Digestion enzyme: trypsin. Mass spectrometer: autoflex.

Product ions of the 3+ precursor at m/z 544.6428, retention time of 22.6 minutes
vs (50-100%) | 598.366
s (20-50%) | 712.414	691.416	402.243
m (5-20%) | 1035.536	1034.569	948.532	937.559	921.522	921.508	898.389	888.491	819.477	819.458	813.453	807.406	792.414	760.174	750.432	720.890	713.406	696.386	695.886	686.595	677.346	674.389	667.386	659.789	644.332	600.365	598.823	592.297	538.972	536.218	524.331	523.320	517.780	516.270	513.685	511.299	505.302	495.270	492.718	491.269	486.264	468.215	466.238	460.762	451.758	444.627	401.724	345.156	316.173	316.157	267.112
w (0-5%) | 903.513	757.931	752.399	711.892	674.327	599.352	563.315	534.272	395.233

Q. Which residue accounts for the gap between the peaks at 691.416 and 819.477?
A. The two peaks differ by 128.061; this matches glutamine (Q), residue mass 128.059.

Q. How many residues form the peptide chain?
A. It has 15 residues.

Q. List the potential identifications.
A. KPPLSPAQTNPVVQR
Conf.: high, 99%
Alternatives: n/a

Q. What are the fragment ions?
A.
401.724 b8-NH3++
402.243 y3
451.758 b9-H2O++
460.762 b9++
517.780 b10++
523.320 b5
538.972 p-NH3+++
563.315 internal PPLSPA
598.366 y5
598.823 y11++
674.389 b7-NH3
691.416 b7
712.414 y6
720.890 b14-NH3++
813.453 y7
819.477 b8
1034.569 b10

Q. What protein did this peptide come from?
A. MICAL-like protein 2 (MICALL2, Q8IY33), residues 149 to 163.